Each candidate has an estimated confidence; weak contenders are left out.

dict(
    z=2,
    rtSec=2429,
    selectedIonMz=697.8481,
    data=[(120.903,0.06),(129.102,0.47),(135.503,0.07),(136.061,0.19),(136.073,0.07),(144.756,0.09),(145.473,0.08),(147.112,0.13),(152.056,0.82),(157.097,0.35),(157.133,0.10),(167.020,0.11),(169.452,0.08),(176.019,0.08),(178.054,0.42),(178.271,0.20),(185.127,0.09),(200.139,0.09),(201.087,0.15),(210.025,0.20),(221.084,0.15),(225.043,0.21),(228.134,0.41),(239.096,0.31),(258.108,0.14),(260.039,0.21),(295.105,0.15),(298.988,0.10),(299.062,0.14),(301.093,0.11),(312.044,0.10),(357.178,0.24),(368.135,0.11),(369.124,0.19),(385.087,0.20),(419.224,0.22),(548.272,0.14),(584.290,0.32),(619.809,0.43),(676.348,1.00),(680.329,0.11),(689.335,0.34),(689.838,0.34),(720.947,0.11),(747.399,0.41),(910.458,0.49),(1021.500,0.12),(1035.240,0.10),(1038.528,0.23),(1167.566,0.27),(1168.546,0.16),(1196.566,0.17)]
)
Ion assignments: y1 at 147.112, y4 at 419.224, y5 at 548.272, y7 at 747.399, y8 at 910.458, y9 at 1038.528, y10 at 1167.566, y10++ at 584.290, y11++ at 619.809, b1 at 157.097, b2 at 228.134, b3 at 357.178, y9-NH3 at 1021.500, a1 at 129.102, a2 at 200.139, p-NH3++ at 689.335, int. AE at 201.087, int. EQ at 258.108, p-NH3++ isotope at 689.838
Possible identities: {"[+43.0058]-LAEQYAKENGTK": 0.80}

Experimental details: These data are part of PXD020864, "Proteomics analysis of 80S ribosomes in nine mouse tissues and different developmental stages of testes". The sample originates from Mus musculus. The peptides come from proteins digested with trypsin. Precursors were fragmented using HCD; instrument: Orbitrap Fusion Lumos.